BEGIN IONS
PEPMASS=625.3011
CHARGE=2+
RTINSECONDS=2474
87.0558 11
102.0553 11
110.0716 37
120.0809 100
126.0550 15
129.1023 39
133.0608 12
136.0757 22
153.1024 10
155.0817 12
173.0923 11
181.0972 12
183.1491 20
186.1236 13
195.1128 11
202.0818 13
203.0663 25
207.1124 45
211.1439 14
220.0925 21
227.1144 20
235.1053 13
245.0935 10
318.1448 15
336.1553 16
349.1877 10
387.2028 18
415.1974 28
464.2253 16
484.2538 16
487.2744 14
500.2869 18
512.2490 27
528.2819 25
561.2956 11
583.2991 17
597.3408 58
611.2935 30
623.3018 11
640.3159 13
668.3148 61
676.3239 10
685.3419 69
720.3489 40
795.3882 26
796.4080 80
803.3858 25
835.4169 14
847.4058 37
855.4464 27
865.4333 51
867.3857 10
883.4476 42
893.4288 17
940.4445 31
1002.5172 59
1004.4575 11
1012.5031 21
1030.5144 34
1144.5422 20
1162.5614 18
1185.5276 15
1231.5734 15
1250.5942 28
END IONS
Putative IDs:
#1 SRYGFGKSFNS, 99%
Mods: none
Theoretical neutral mass: 1248.5887 Da
Precursor error: -0.9 ppm
Bonds covered: 8 of 10
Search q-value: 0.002
Order not fixed by the main ion series: R2-G4
Assignments: 220.0925 y2, 1162.5614 y10, 464.2253 b4, 611.2935 b5, 668.3148 b6, 796.4080 b7, 883.4476 b8, 1030.5144 b9, 1144.5422 b10, 202.0818 y2-H2O, 203.0663 y2-NH3, 227.1144 b2-NH3, 865.4333 b8-H2O, 1012.5031 b9-H2O, 583.2991 a5, 640.3159 a6, 855.4464 a8, 1002.5172 a9, 87.0558 Imm-N, 120.0809 Imm-F, 136.0757 Imm-Y

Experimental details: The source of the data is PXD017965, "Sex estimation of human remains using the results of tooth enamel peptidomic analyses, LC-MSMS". The sample was obtained from Homo sapiens. The sample: material: tooth enamel (archaeological remains). No protease digestion was performed before the peptides were measured. Recorded on Q Exactive.